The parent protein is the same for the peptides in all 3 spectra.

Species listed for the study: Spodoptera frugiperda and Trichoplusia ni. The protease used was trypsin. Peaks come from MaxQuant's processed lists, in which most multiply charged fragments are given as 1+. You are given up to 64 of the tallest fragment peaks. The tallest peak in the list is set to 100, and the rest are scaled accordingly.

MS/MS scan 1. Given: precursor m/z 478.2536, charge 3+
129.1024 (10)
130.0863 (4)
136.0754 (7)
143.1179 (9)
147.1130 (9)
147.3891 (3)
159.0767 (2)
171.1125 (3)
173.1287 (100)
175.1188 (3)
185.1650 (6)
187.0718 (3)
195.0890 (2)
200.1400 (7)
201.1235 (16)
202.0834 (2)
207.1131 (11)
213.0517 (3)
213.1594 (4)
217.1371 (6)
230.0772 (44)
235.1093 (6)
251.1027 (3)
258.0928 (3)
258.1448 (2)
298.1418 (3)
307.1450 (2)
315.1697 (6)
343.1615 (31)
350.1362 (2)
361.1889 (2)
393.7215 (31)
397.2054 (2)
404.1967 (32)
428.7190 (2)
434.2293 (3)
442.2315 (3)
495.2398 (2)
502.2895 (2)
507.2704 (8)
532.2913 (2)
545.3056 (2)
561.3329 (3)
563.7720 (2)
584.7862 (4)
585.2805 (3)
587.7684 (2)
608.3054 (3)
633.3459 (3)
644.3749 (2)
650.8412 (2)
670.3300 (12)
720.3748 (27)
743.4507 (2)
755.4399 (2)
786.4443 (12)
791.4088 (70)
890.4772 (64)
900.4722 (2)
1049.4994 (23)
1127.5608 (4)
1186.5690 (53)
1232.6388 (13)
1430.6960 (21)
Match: SLDNIVASTKPC[Carbamidomethyl]K (prob. 0.99)
Peak labels:
129.1024 (10) <y(1)-18>
130.0863 (4) <y(1)-17>
136.0754 (7) <none>
143.1179 (9) <int(VA-28)>
147.1130 (9) <y(1)>
147.3891 (3) <none>
159.0767 (2) <int(AS)>
171.1125 (3) <int(VA)>
173.1287 (100) <a(2)>
175.1188 (3) <none>
185.1650 (6) <int(IV-28)>
187.0718 (3) <none>
195.0890 (2) <none>
200.1400 (7) <none>
201.1235 (16) <b(2)>
202.0834 (2) <int(DN-28)>
207.1131 (11) <none>
213.0517 (3) <none>
213.1594 (4) <int(IV)>
217.1371 (6) <none>
230.0772 (44) <int(DN)>
235.1093 (6) <none>
251.1027 (3) <none>
258.0928 (3) <int(PC[Carbamidomethyl])>
258.1448 (2) <int(VAS)>
298.1418 (3) <b(3)-18>
307.1450 (2) <y(2)>
315.1697 (6) <none>
343.1615 (31) <int(LDN)>
350.1362 (2) <none>
361.1889 (2) <none>
393.7215 (31) <none>
397.2054 (2) <none>
404.1967 (32) <y(3)>
428.7190 (2) <none>
434.2293 (3) <none>
442.2315 (3) <int(DNIV)>
495.2398 (2) <none>
502.2895 (2) <y(9)^2+>
507.2704 (8) <none>
532.2913 (2) <y(4)>
545.3056 (2) <none>
561.3329 (3) <none>
563.7720 (2) <none>
584.7862 (4) <none>
585.2805 (3) <none>
587.7684 (2) <none>
608.3054 (3) <y(11)-17^2+>
633.3459 (3) <y(5)>
644.3749 (2) <none>
650.8412 (2) <none>
670.3300 (12) <none>
720.3748 (27) <y(6)>
743.4507 (2) <none>
755.4399 (2) <none>
786.4443 (12) <none>
791.4088 (70) <y(7)>
890.4772 (64) <y(8)>
900.4722 (2) <none>
1049.4994 (23) <none>
1127.5608 (4) <none>
1186.5690 (53) <none>
1232.6388 (13) <y(11)>
1430.6960 (21) <none>

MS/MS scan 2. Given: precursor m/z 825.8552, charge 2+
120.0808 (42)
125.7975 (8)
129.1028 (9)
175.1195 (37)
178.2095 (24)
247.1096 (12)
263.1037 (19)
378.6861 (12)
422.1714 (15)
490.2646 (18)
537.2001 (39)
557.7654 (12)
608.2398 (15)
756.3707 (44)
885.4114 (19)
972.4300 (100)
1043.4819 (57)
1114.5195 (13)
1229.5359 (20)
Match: [Gln->pyro-Glu]-QYFDAASEHESLDR (prob. 0.99)
Peak labels:
120.0808 (42) <imm. F>
125.7975 (8) <none>
129.1028 (9) <none>
175.1195 (37) <y(1)>
178.2095 (24) <none>
247.1096 (12) <a(2)>
263.1037 (19) <int(FD)>
378.6861 (12) <none>
422.1714 (15) <b(3)>
490.2646 (18) <y(4)>
537.2001 (39) <b(4)>
557.7654 (12) <y(10)^2+>
608.2398 (15) <b(5)>
756.3707 (44) <y(6)>
885.4114 (19) <y(7)>
972.4300 (100) <y(8)>
1043.4819 (57) <y(9)>
1114.5195 (13) <y(10)>
1229.5359 (20) <y(11)>

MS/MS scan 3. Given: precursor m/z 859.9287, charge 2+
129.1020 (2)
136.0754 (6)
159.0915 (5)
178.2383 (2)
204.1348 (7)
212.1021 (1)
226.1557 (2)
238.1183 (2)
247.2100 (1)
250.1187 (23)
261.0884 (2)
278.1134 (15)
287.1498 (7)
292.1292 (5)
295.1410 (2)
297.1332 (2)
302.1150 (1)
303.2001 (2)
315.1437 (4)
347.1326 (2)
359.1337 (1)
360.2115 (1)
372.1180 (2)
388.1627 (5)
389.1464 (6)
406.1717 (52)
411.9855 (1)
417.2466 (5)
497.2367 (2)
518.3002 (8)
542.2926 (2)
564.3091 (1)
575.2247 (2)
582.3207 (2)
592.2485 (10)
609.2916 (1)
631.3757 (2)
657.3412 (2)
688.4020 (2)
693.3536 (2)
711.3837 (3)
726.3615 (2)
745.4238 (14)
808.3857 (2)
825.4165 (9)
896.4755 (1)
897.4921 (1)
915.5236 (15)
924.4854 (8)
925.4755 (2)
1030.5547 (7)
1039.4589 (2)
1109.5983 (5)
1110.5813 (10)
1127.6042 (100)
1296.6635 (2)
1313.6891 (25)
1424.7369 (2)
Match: NYQWPDGLGGLTNVGK (prob. 0.99)
Peak labels:
129.1020 (2) <y(1)-18>
136.0754 (6) <imm. Y>
159.0915 (5) <imm. W>
178.2383 (2) <none>
204.1348 (7) <y(2)>
212.1021 (1) <none>
226.1557 (2) <none>
238.1183 (2) <none>
247.2100 (1) <none>
250.1187 (23) <a(2)>
261.0884 (2) <b(2)-17>
278.1134 (15) <b(2)>
287.1498 (7) <int(QW-28)>
292.1292 (5) <int(YQ)>
295.1410 (2) <none>
297.1332 (2) <none>
302.1150 (1) <none>
303.2001 (2) <y(3)>
315.1437 (4) <int(QW)>
347.1326 (2) <none>
359.1337 (1) <none>
360.2115 (1) <none>
372.1180 (2) <none>
388.1627 (5) <b(3)-18>
389.1464 (6) <b(3)-17>
406.1717 (52) <b(3)>
411.9855 (1) <none>
417.2466 (5) <y(4)>
497.2367 (2) <int(PDGLGG)>
518.3002 (8) <y(5)>
542.2926 (2) <none>
564.3091 (1) <y(12)^2+>
575.2247 (2) <b(4)-17>
582.3207 (2) <none>
592.2485 (10) <b(4)>
609.2916 (1) <none>
631.3757 (2) <y(6)>
657.3412 (2) <y(13)^2+>
688.4020 (2) <y(7)>
693.3536 (2) <none>
711.3837 (3) <none>
726.3615 (2) <none>
745.4238 (14) <y(8)>
808.3857 (2) <none>
825.4165 (9) <none>
896.4755 (1) <none>
897.4921 (1) <none>
915.5236 (15) <y(10)>
924.4854 (8) <none>
925.4755 (2) <none>
1030.5547 (7) <y(11)>
1039.4589 (2) <none>
1109.5983 (5) <y(12)-18>
1110.5813 (10) <y(12)-17>
1127.6042 (100) <y(12)>
1296.6635 (2) <y(13)-17>
1313.6891 (25) <y(13)>
1424.7369 (2) <y(14)-17>

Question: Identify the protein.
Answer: Prostatic acid phosphatase-like isoform X1 (LOC113492846, A0A7E5VDI6, Trichoplusia ni).

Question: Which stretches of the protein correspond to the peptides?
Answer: NYQWPDGLGGLTNVGK (98-113), SLDNIVASTKPCK (187-199), QYFDAASEHESLDR (299-312).

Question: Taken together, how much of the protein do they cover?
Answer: Coverage: 43 of 411 residues, 10%.